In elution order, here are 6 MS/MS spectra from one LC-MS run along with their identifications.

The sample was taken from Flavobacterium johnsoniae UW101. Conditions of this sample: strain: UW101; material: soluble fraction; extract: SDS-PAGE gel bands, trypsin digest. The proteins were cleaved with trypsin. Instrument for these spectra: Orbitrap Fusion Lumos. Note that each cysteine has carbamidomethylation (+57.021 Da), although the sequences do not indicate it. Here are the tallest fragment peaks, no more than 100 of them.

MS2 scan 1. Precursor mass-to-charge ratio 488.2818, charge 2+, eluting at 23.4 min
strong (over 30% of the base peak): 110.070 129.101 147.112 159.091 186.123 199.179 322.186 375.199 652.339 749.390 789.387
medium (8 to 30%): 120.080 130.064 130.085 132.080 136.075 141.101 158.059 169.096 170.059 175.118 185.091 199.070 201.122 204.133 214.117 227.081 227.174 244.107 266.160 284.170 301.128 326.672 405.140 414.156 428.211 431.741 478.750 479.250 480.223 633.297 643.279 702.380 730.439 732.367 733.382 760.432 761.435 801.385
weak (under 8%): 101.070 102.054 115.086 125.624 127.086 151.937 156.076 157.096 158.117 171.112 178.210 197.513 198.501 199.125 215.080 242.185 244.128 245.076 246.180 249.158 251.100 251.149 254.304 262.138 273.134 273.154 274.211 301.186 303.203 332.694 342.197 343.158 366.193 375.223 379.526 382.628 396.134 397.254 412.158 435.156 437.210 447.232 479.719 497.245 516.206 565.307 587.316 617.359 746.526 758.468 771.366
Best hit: ILPSKDFR
Certainty: 0.99
Ion assignments:
immonium F	120.080
y1	175.118
a2	199.179
b2	227.174
y2	322.186
y5++	326.672
y6-H2O++	366.193
y6++	375.199
PSKD internal	428.211
y7++	431.741
y3	437.210
y4	565.307
y5	652.339
y6-NH3	732.367
y6	749.390

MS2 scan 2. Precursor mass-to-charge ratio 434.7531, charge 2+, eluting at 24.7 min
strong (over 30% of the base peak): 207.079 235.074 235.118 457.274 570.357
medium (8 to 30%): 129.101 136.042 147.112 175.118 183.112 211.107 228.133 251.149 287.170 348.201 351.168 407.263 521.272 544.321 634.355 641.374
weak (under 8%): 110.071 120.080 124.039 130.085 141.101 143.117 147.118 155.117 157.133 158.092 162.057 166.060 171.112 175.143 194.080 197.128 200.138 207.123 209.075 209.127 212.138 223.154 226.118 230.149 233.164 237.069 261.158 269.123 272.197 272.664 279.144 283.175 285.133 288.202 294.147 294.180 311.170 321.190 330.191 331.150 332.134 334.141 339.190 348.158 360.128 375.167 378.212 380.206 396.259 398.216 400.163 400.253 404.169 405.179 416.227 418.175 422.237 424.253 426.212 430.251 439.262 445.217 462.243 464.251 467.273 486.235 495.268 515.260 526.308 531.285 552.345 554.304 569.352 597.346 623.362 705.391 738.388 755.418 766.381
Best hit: LNPHLFK
Certainty: 0.99
Ion assignments:
immonium H	110.071
immonium F	120.080
y1-H2O	129.101
y1-NH3	130.085
y1	147.112
a2	200.138
b2-NH3	211.107
b2	228.133
y4++	272.664
y2	294.180
y5++	321.190
y6++	378.212
y3	407.263
b4-NH3	445.217
b4	462.243
y4-H2O	526.308
y4	544.321
y5	641.374
y6-NH3	738.388
y6	755.418

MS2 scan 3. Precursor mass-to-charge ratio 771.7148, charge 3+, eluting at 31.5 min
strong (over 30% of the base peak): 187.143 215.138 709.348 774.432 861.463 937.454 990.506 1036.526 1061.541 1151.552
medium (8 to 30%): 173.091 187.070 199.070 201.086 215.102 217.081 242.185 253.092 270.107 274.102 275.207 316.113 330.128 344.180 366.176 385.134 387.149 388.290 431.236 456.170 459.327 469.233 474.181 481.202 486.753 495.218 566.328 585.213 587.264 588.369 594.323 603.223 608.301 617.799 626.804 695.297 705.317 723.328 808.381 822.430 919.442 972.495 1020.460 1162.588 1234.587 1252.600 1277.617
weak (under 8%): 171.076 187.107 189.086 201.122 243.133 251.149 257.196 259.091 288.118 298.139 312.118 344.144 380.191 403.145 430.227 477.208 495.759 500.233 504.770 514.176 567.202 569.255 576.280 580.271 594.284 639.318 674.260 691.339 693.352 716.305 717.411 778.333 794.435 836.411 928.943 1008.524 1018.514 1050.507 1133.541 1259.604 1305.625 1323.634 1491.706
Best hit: TLELHDIDVDTAESGEEALKK
Certainty: 0.99
Ion assignments:
TA internal	173.091
GE internal	187.070
DV-CO internal	187.107
a2	187.143
DT-CO internal	189.086
DT-H2O internal	199.070
AE internal	201.086
DV internal	215.102
b2	215.138
DT internal	217.081
LK internal	242.185
LE internal	243.133
LH internal	251.149
HD internal	253.092
y2-H2O	257.196
EE internal	259.091
DTA-H2O internal	270.107
ESG internal	274.102
y2	275.207
DTA internal	288.118
GEE internal	316.113
DVD internal	330.128
DID internal	344.144
b3	344.180
LHD internal	366.176
ELH internal	380.191
GEEA internal	387.149
y3	388.290
ESGE internal	403.145
y8++	431.236
y4	459.327
b8++	469.233
HDID internal	481.202
y9-H2O++	486.753
ELHD internal	495.218
y9++	495.759
a5	566.328
b10++	576.280
y5	588.369
b5	594.323
b11-H2O++	617.799
b11++	626.804
b6-H2O	691.339
b6	709.348
y6	717.411
y7	774.432
a7	794.435
b7	822.430
y8	861.463
b8-H2O	919.442
y17++	928.943
b8	937.454
y9-H2O	972.495
y9	990.506
b9-H2O	1018.514
b9	1036.526
y10	1061.541
b10-H2O	1133.541
b10	1151.552
y11	1162.588
b11-H2O	1234.587
b11	1252.600
y12-H2O	1259.604
y12	1277.617
b12-H2O	1305.625
b12	1323.634
y14	1491.706

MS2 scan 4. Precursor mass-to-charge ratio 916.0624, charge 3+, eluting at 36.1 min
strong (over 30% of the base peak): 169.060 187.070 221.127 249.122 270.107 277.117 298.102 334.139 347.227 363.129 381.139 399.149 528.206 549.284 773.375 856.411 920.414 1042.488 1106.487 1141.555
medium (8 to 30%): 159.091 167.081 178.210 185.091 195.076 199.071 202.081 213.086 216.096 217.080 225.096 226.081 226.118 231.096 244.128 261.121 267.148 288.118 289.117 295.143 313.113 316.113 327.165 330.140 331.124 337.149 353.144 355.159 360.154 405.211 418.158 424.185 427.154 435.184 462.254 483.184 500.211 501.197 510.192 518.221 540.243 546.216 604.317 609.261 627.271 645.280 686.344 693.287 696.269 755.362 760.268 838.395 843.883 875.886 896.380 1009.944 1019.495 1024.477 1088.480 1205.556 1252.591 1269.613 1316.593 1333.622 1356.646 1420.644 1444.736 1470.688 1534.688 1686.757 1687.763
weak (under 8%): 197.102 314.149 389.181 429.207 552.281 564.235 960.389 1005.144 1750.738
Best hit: EGETFFEGVSENSQVWM[+15.9949]SHSDSIK
Certainty: 0.99
Ion assignments:
immonium W	159.091
b2-H2O	169.060
b2	187.070
GVS-H2O internal	226.118
GVS internal	244.128
a3	288.118
b3-H2O	298.102
SEN-H2O internal	313.113
b3	316.113
NSQ internal	330.140
SEN internal	331.124
FEG internal	334.139
y3	347.227
b4-H2O	399.149
SENS internal	418.158
FFE internal	424.185
SHSD internal	427.154
NSQV internal	429.207
GETF internal	435.184
y4	462.254
b5-H2O	546.216
y5	549.284
y6	686.344
b6-H2O	693.287
y7-H2O	755.362
y7	773.375
y15-CH4SO++	843.883
y8-CH4SO	856.411
y15++	875.886
y8	920.414
y18-NH3++	1009.944
y9-CH4SO	1042.488
y9-H2O	1088.480
y9	1106.487
y10-CH4SO	1141.555
y10	1205.556
y11-CH4SO	1269.613
y11-NH3	1316.593
y11	1333.622
y12-CH4SO	1356.646
y12	1420.644
y13-CH4SO	1470.688
y13	1534.688
y15-CH4SO	1686.757
y15-CH4SO iso1	1687.763

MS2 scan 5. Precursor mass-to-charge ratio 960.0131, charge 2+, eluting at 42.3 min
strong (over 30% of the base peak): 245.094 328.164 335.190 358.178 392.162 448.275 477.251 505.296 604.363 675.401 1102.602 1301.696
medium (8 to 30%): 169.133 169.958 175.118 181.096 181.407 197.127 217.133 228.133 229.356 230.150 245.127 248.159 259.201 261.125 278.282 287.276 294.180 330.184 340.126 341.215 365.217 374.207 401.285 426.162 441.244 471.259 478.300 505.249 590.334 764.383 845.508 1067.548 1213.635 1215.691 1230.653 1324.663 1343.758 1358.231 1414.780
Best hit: FPM[+15.9949]LLAQGAEGIAVGLSTK
Certainty: 0.99
Ion assignments:
a2	217.133
AVG internal	228.133
y2-H2O	230.150
PM[+15.9949] internal	245.094
b2	245.127
y2	248.159
M[+15.9949]L internal	261.125
b3-CH4SO	328.164
y3	335.190
GIAV internal	341.215
PM[+15.9949]L internal	358.178
M[+15.9949]LL internal	374.207
b3	392.162
b4-CH4SO	441.244
y4	448.275
PM[+15.9949]LL internal	471.259
a4	477.251
b4	505.249
y5	505.296
y6	604.363
y7	675.401
y9	845.508
b11-CH4SO	1067.548
y12	1102.602
y13-NH3	1213.635
y13	1230.653
y14	1301.696
y15	1414.780

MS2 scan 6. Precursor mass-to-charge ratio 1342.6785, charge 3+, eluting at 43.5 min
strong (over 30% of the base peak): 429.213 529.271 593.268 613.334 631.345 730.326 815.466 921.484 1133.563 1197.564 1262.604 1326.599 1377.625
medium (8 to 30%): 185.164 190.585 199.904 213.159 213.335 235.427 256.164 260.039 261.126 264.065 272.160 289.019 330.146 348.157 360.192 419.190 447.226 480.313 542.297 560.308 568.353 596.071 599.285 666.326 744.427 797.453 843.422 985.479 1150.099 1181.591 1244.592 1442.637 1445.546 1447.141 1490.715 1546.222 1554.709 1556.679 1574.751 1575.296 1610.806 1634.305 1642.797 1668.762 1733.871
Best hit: VLM[+15.9949]SLALAIYNSSGIDNKPELLLIDEPDAALHPSM[+15.9949]SR
Certainty: 0.90
Ion assignments:
a2	185.164
b2	213.159
ALA internal	256.164
LM[+15.9949] internal	261.126
SLA internal	272.160
LM[+15.9949]S-H2O internal	330.146
LM[+15.9949]S internal	348.157
b3	360.192
b4-H2O	429.213
b4	447.226
y5-CH4SO	529.271
b5-H2O	542.297
b5	560.308
y5	593.268
y11++	599.285
b6-H2O	613.334
b6	631.345
y6-CH4SO	666.326
y6	730.326
b7	744.427
b8-H2O	797.453
b8	815.466
y9-CH4SO	921.484
y9	985.479
y11-CH4SO	1133.563
y21++	1181.591
y11	1197.564
y12-CH4SO	1262.604
y12	1326.599
y13-CH4SO	1377.625
y14-CH4SO	1490.715
y14	1554.709
y32++	1733.871